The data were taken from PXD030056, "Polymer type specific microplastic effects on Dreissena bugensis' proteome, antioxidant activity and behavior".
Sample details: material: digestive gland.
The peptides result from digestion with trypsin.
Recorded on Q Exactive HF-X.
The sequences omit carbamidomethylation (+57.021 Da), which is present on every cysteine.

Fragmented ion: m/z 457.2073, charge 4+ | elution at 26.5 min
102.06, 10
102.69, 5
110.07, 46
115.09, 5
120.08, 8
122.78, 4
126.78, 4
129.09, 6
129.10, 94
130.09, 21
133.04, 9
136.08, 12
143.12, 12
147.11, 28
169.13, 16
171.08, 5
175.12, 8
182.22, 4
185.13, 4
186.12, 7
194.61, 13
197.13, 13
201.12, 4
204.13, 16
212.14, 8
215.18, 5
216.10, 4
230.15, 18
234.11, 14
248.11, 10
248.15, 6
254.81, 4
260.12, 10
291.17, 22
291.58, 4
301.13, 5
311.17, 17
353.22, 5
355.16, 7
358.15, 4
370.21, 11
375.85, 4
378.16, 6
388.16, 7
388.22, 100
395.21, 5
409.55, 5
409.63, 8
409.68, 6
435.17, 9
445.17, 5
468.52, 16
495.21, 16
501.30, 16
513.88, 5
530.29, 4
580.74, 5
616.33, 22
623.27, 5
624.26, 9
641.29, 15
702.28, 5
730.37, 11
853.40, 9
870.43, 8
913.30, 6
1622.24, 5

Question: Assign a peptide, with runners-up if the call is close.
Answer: HYGHVDCPGHQDYIK
Est. probability: 99%
Alternative assignments: -

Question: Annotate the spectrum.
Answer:
110.07  H immonium
129.10  y1-H2O
130.09  y1-NH3
133.04  C(cam) immonium
136.08  Y immonium
147.11  y1
248.11  b4 2+
301.13  b2
355.16  b6 2+
358.15  b3
435.17  b7 2+
468.52  b12 3+
495.21  b4
580.74  b10 2+
702.28  b12 2+

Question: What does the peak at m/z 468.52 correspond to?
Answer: The ion observed at m/z 468.52 is b12 3+. It represents the first 12 residues (HYGHVDCPGHQD), charge 3+.

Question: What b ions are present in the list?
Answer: b2, b3, b4, b6, b7, b10 and b12.

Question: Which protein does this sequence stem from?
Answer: Elongation factor Tu (DPMN_118685, A0A9D4GGW5, Dreissena polymorpha), residues 121 to 135.

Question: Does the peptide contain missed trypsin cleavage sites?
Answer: No site was missed.